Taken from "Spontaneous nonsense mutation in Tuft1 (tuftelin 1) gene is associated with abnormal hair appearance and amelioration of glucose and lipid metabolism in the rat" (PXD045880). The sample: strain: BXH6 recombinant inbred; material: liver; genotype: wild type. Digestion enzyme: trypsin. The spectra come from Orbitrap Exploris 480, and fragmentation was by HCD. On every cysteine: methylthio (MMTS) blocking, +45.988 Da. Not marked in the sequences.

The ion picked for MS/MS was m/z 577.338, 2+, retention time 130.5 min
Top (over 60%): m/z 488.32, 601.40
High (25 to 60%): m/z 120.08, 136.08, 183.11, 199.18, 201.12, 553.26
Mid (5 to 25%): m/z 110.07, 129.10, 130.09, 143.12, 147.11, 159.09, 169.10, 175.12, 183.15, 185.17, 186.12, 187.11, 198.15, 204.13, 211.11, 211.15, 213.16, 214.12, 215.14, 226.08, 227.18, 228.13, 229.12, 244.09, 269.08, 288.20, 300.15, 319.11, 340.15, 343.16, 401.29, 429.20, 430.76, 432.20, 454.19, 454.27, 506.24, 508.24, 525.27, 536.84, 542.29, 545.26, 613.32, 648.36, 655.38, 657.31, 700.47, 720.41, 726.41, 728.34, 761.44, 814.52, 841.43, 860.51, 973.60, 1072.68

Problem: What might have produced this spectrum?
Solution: (-17.03)-QVENVLSLLR
Est. probability: 90%

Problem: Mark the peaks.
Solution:
- 175.12: y1
- 183.11: a2
- 211.11: b2
- 288.20: y2
- 340.15: b3
- 343.16: VEN internal
- 401.29: y3
- 454.19: b4
- 488.32: y4
- 525.27: a5
- 553.26: b5
- 601.40: y5
- 700.47: y6
- 814.52: y7

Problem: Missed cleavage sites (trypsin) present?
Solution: No missed cleavages.

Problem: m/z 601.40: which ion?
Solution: It is y5 at m/z 601.40: the last 5 residues (LSLLR), charge 1+.